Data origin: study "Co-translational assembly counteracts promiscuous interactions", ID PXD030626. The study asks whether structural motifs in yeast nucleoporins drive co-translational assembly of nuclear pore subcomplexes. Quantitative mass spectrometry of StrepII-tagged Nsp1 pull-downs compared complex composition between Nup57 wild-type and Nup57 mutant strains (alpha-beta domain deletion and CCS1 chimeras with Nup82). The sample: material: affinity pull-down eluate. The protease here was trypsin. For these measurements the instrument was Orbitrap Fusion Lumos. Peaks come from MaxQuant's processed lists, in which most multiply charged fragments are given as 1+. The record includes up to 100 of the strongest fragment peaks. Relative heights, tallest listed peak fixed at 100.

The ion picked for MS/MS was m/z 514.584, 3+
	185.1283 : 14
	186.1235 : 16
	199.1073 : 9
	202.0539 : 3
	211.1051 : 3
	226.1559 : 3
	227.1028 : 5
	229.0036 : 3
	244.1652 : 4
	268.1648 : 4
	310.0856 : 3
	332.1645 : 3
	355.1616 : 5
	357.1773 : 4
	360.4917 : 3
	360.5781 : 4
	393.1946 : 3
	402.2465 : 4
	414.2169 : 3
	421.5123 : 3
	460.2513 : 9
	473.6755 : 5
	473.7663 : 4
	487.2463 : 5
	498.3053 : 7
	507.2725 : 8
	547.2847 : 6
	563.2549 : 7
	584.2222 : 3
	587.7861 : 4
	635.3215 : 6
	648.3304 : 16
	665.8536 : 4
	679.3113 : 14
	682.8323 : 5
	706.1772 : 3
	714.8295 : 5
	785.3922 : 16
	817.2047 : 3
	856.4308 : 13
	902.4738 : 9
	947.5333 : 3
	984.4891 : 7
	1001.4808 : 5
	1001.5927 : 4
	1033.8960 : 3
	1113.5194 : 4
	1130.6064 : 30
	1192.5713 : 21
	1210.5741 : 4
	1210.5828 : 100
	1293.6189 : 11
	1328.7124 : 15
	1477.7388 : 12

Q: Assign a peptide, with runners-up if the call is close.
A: LAM[Oxidation]PEQAHTSPTSR [0.99]

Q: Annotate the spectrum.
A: {"185.13": "b2", "199.11": "int PT", "227.10": "int PE", "268.16": "b3-CH4SO", "332.16": "b3", "355.16": "int PEQ", "393.19": "y7++", "460.25": "y4", "547.28": "y5", "563.25": "int PEQAH", "648.33": "y6", "679.31": "y12++", "682.83": "y13-CH4SO++", "714.83": "y13++", "785.39": "y7", "856.43": "y8", "984.49": "y9", "1113.52": "y10", "1192.57": "y11-H2O", "1210.58": "y11", "1293.62": "y12-CH4SO"}

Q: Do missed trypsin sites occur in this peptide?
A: Zero.

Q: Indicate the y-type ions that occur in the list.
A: y4, y5, y6, y7, y8, y9, y10, y11, y12 and y13.

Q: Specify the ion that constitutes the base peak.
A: The peak at m/z 1210.5828 is assigned to y11, which represents the last 11 residues (PEQAHTSPTSR), charge 1+.

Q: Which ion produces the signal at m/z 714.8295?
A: You are looking at y13++ at m/z 714.8295, which corresponds to the last 13 residues (AMPEQAHTSPTSR), charge 2+.